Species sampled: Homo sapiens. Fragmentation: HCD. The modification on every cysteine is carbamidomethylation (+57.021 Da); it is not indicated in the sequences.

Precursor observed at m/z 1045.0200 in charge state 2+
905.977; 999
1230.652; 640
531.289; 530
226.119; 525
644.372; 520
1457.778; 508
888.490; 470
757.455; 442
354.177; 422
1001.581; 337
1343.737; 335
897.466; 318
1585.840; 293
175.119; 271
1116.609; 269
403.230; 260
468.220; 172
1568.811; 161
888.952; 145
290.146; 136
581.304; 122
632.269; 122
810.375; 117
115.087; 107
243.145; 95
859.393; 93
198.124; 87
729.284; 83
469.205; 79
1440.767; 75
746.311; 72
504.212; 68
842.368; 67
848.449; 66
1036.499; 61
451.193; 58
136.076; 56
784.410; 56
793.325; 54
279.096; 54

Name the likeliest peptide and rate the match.
YDPQQNLNDLMLLQLDR
Match probability: 0.99

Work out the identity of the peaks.
y1: 175.119
y2: 290.146
y3: 403.230
y4: 531.289
y5: 644.372
y6: 757.455
y7: 888.490
y8: 1001.581
y9: 1116.609
y10: 1230.652
y11: 1343.737
y12: 1457.778
y13: 1585.840
y15(2+): 905.977
b2: 279.096
b4: 504.212
b5: 632.269
b6: 746.311
b7: 859.393
y13-NH3: 1568.811
y13-H2O(2+): 784.410
y14-H2O(2+): 848.449
y15-NH3(2+): 897.466
b6-NH3: 729.284
b7-NH3: 842.368
PQ-CO internal: 198.124
PQ internal: 226.119
PQQ internal: 354.177
PQQN internal: 468.220
DPQQ internal: 469.205
PQQNL internal: 581.304
Y immonium: 136.076

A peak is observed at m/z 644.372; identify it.
Peak m/z 644.372 -> y5: the last 5 residues (LQLDR), charge 1+.

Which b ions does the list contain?
b2, b4, b5, b6 and b7.

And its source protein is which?
Azurocidin (AZU1, P20160), residues 107 to 123.